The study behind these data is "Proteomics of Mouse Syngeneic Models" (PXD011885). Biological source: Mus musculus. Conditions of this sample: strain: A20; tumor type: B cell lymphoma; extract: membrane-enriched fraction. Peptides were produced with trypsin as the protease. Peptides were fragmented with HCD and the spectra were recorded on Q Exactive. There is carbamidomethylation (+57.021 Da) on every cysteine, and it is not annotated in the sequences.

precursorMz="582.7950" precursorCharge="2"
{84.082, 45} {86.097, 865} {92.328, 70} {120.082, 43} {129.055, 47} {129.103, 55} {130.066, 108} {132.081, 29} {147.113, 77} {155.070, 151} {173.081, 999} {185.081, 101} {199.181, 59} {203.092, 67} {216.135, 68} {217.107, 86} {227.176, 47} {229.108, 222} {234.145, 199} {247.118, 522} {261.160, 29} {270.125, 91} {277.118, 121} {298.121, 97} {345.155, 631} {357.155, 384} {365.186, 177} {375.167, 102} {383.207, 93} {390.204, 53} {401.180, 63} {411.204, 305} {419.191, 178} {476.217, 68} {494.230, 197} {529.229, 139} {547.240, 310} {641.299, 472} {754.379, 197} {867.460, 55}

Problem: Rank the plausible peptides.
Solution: [Gln->pyro-Glu]-QWLLFEMSK
Certainty: 99%

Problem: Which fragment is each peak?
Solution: 84.08 (Imm-K-NH3); 86.10 (Imm-L/I); 120.08 (Imm-F); 129.10 (y1-H2O); 147.11 (y1); 216.14 (y2-H2O); 234.15 (y2); 270.13 (a2); 298.12 (b2); 365.19 (y3); 383.21 (a3); 390.20 (internal LFE); 411.20 (b3); 476.22 (y4-H2O); 494.23 (y4); 641.30 (y5); 754.38 (y6); 867.46 (y7)